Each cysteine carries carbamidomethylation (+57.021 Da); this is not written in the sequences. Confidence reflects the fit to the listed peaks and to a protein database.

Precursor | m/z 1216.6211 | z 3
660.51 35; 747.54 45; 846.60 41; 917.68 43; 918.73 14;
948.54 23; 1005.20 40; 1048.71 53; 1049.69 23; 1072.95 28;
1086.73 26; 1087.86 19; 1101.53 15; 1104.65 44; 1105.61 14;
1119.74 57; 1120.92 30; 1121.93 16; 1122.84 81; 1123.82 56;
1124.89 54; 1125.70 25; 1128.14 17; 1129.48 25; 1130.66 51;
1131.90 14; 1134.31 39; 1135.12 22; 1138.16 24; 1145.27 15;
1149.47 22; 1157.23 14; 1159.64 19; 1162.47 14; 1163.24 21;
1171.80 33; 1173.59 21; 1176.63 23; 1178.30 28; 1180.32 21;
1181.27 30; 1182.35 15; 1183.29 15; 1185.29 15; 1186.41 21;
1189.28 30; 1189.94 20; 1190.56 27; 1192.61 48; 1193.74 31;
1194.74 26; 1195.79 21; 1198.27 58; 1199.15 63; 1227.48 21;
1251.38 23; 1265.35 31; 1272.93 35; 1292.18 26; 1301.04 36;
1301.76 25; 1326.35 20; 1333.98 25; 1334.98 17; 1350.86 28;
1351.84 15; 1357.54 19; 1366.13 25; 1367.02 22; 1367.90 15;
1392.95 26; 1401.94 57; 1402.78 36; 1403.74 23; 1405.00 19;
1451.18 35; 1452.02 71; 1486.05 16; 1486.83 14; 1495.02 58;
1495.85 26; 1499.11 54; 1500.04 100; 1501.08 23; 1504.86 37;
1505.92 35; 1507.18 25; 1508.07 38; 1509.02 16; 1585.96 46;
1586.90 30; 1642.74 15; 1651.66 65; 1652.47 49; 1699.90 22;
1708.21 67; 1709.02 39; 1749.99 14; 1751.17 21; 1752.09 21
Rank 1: AAYSSGNPSLGVGAGNTPALIDETADVAMAVSSILLSK
How sure: 90%
Elemental formula: C157H259N41O56S
Calculated mass: 3646.8400 Da
Precursor error: +0.4 ppm
Explained intensity: 37%
Precursor neutral mass: 3646.841 Da
Marked peaks:
ion	m/z
y6	660.51
y7	747.54
y8	846.60
y9	917.68
y9 M+1	918.73
b10	948.54
y10	1048.71
y10 M+1	1049.69
y21²⁺	1072.95
b12	1104.65
b12 M+1	1105.61
y11	1119.74
y11 M+1	1120.92
b24²⁺	1122.84
y23²⁺	1180.32
b27²⁺	1265.35
y26²⁺	1272.93
b28²⁺	1301.04
y28²⁺	1350.86
b30-H2O²⁺	1392.95
b30²⁺	1401.94
y14	1405.00
y30²⁺ or b31²⁺	1451.18
b32²⁺	1495.02
b17	1504.86
y15	1505.92
b34-H2O²⁺	1585.96
b35²⁺	1651.66
b36²⁺	1708.21
y17	1749.99

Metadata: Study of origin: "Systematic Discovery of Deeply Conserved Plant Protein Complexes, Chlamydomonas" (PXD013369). Sample organism: Chlamydomonas reinhardtii. The sample: run type: fraction series; strain: UTEX 2337 (cell wall-less); material: whole cells; extract: nuclear extract (CelLytic PN kit); method: size exclusion fractionation (BioSep-SEC-s4000), Orbitrap Fusion; fraction: 27. Digest: trypsin. Fragment tolerance: 0.5 m/z.